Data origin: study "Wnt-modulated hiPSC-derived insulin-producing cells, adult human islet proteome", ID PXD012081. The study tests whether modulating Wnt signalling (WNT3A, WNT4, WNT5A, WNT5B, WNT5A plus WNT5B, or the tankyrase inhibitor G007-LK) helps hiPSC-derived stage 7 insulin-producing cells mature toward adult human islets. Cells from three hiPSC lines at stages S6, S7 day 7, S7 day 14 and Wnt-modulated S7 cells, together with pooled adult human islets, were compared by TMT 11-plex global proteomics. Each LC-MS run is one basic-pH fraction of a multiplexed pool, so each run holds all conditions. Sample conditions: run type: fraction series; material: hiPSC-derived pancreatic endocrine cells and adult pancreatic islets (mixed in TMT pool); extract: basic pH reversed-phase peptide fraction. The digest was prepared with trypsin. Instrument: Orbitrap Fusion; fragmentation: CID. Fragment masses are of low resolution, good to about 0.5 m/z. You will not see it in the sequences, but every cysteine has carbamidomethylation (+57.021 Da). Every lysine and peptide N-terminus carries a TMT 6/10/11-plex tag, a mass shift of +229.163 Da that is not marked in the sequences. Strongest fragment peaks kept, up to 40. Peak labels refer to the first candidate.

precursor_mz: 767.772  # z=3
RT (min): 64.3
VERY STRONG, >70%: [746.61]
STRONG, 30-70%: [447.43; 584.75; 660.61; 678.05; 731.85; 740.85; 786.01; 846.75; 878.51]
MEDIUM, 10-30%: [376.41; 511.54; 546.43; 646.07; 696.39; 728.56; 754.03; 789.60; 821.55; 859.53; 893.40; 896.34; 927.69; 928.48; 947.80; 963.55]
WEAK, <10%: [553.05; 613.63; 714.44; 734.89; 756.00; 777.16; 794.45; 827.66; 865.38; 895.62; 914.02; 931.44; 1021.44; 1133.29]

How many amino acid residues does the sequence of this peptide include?
The peptide has 17 residues.

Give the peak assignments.
376.41 y1 | 447.43 y2 | 546.43 y3 | 660.61 y4 | 731.85 y5 | 846.75 y6 | 947.80 y7 | 859.53 y14^2+ | 511.54 b7^2+ | 613.63 b9^2+ | 678.05 b10^2+ | 728.56 b11^2+ | 786.01 b12^2+ | 821.55 b13^2+ | 878.51 b14^2+ | 928.48 b15^2+ | 963.55 b16^2+ | 777.16 b12-H2O^2+ | 584.75 b3 or b8^2+

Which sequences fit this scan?
* RVVPLVQM[Oxidation]GETDANVAK (firm, 99%)

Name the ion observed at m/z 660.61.
What appears at m/z 660.61 is y4, namely the last 4 residues (NVAK), charge 1+.

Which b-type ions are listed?
b7, b9, b10, b11, b12, b13, b14, b15 and b16.

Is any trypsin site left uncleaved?
No cut occurred after R1, so the count is 1.